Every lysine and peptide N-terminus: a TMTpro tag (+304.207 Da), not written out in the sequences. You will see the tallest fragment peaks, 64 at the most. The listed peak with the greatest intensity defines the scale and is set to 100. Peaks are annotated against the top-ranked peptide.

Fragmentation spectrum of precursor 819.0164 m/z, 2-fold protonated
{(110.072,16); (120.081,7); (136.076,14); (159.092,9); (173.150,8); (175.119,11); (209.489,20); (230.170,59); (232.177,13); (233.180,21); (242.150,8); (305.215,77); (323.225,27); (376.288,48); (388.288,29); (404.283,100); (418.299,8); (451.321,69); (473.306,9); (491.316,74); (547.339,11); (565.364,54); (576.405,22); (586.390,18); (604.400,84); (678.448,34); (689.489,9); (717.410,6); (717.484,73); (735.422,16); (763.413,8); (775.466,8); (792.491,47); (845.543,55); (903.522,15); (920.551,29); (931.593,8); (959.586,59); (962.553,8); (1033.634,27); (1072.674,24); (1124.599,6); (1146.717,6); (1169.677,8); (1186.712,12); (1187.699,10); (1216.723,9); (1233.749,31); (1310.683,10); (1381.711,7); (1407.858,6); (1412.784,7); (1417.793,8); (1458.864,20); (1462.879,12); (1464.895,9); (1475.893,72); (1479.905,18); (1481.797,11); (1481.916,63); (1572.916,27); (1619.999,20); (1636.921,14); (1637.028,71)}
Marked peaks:
451.321: y1
565.364: y2
678.448: y3
792.491: y4
920.551: y5
1033.634: y6
1146.717: y7
1233.749: y8
404.283: b1
491.316: b2
604.400: b3
717.484: b4
845.543: b5
959.586: b6
1072.674: b7
1186.712: b8
775.466: y4-17
903.522: y5-17
1216.723: y8-17
473.306: b2-18
586.390: b3-18
1169.677: b8-17
376.288: a1
576.405: a3
689.489: a4
931.593: a6
1637.028: precursor
242.150: int(LQ)
305.215: whole tag
Plausible peptides: {"VSLLQNLNK": "secure, 99%"}
Modifications: only the fixed ones
Monoisotopic mass: 1636.0169 Da
Explained intensity: 64%
From protein: Cadherin-13 (CDH13, P55290)
Precursor neutral mass: 1636.018 Da

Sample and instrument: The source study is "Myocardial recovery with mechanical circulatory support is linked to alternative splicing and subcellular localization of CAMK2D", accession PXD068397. The sample originates from Homo sapiens. The protease here was trypsin. Measured on Q Exactive HF-X. Charge deconvolution was applied to those fragments whose charge was readable.